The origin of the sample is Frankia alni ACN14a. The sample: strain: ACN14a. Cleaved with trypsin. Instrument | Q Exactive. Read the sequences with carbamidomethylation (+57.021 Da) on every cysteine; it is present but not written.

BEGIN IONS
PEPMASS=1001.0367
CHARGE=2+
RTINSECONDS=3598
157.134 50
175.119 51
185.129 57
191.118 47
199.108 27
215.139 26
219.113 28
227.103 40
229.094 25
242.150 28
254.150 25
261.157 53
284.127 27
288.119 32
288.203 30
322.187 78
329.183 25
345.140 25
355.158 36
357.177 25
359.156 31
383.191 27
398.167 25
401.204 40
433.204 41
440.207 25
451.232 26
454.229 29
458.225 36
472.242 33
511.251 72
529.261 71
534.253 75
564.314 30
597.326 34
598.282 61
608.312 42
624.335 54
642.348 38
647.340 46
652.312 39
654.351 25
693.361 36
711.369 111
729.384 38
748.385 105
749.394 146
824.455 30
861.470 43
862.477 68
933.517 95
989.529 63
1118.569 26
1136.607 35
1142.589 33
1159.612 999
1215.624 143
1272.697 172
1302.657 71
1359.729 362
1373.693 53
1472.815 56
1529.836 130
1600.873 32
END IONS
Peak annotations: 175.119 [y1], 322.187 [y2], 451.232 [y3], 564.314 [y4], 749.394 [y6], 862.477 [y7], 933.517 [y8], 1159.612 [y10], 1272.697 [y11], 1359.729 [y12], 1472.815 [y13], 1529.836 [y14], 1600.873 [y15], 185.129 [b2], 401.204 [b4], 472.242 [b5], 529.261 [b6], 642.348 [b7], 729.384 [b8], 1142.589 [y10-NH3], 383.191 [b4-H2O], 454.229 [b5-H2O], 511.251 [b6-H2O], 624.335 [b7-H2O], 711.369 [b8-H2O], 824.455 [b9-H2O], 157.134 [a2], 199.108 [int PE-CO], 215.139 [int LT], 227.103 [int PE], 242.150 [int QL], 288.119 [int TDA], 329.183 [int AGLS], 345.140 [int TDAG], 357.177 [int DAGL]
Candidate: ALTDAGLSLPEALGQLEFR (99%)
Modified residues: none
Mass error: +0.5 ppm
Bond coverage: 14 of 18
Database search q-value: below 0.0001
Protein: methylmalonyl-CoA mutase (mutA, Q0RFZ7)
Residues: 257-275
Order not fixed by the main ion series: A1-L2, T3-D4, P10-E11, G14-Q15